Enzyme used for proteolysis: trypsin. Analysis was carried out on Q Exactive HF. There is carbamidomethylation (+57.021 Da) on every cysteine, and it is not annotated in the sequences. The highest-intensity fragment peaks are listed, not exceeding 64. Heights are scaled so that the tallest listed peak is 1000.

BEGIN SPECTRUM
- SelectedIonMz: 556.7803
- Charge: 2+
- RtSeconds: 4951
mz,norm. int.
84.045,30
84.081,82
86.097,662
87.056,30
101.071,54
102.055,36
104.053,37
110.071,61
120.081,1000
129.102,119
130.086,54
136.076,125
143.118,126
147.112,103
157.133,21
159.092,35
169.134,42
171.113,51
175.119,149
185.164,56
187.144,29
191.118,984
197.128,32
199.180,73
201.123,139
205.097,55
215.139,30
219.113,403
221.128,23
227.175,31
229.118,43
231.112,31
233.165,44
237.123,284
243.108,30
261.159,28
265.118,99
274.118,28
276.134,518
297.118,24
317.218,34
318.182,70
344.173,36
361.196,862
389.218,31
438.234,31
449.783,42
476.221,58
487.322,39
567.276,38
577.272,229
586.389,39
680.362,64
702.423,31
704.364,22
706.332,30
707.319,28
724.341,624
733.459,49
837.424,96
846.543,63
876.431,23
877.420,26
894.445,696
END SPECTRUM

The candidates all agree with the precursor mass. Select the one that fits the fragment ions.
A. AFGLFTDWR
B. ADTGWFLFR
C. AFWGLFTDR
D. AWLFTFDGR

Answer: A
b and y ions matched: 10 for A, 1 for B, 3 for C and 1 for D.

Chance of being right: 0.99
Ion assignments: Imm-L/I 86.097; Imm-F 120.081; internal GL-CO 143.118; Imm-W 159.092; internal GL 171.113; y1+ 175.119; a2+ 191.118; internal FG 205.097; b2+ 219.113; internal LF-CO 233.165; internal LF 261.159; b3+ 276.134; internal FGL 318.182; y2-NH3+ 344.173; y2+ 361.196; b4+ 389.218; y3+ 476.221; y4+ 577.272; y5-H2O+ 706.332; y5-NH3+ 707.319; y5+ 724.341; y6+ 837.424; y7-H2O+ 876.431; y7-NH3+ 877.420; y7+ 894.445